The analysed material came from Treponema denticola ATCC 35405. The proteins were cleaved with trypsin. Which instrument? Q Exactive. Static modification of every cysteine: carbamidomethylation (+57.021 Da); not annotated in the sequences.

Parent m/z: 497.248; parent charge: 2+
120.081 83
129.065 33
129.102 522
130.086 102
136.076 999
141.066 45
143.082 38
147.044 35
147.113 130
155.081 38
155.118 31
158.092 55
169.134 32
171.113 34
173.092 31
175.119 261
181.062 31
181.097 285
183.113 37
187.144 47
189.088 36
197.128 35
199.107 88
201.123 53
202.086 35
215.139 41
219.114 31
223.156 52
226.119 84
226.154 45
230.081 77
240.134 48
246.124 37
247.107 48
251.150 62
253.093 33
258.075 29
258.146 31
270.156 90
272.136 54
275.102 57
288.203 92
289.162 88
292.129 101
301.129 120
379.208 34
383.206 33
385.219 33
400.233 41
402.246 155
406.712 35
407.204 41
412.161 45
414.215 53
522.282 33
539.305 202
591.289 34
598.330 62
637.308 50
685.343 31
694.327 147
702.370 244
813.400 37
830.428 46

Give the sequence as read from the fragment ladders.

The 2+ precursor ion, m/z 497.248, has neutral mass 992.481 Da.

y series, read from the C-terminus, starting from water plus a proton (19.018):
y1 175.119: +156.101 = R
y2 289.162: +114.043 = N
y3 402.246: +113.084 = L/I
y4 539.305: +137.059 = H
y5 702.370: +163.065 = Y
y6 830.428: +128.058 = Q
Final y -> MH+: 163.06 = Y

Peptide match YQYHLNR; calc. mass 992.483 Da. The masses do not tell L from I, so that choice is not read from the ladders.

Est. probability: 0.99
Explained peaks: Y immonium at 136.08; y(1)-17 at 158.09; y(1) at 175.12; HL-28 internal at 223.16; HL internal at 251.15; y(4)(2+) at 270.16; y(2)-17 at 272.14; b(2)-17 at 275.10; y(2) at 289.16; b(2) at 292.13; YH internal at 301.13; y(3)-17 at 385.22; y(3) at 402.25; y(6)-17(2+) at 407.20; YHL internal at 414.22; y(4)-17 at 522.28; y(4) at 539.31; y(5)-17 at 685.34; y(5) at 702.37; y(6)-17 at 813.40; y(6) at 830.43